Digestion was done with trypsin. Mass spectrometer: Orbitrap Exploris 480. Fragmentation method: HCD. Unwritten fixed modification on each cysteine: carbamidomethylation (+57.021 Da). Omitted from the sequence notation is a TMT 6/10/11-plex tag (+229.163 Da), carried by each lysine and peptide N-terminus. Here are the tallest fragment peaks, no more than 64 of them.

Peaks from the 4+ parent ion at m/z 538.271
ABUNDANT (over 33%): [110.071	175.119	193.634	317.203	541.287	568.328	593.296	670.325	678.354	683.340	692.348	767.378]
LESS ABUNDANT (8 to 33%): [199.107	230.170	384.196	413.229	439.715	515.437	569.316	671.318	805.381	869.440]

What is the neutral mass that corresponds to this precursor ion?
2149.055 Da [(m/z − 1.00728) × 4].

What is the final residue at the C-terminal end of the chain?
R, arginine.

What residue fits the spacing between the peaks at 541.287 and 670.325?
Between the peaks lies a gap of 129.038, matching glutamate (E), for which the residue mass is 129.043.

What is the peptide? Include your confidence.
SPPGVCSRDPTPEQTHR
Conf.: 0.99
Alternatives: n/a

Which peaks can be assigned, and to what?
175.119  y1
413.229  y3
541.287  y4
670.325  y5
767.378  y6
384.196  y6++
317.203  b1
568.328  b4
593.296  b9++
692.348  b11++
805.381  b13++
869.440  b14++
683.340  b11-H2O++
199.107  int(PT)
110.071  imm H
230.170  whole tag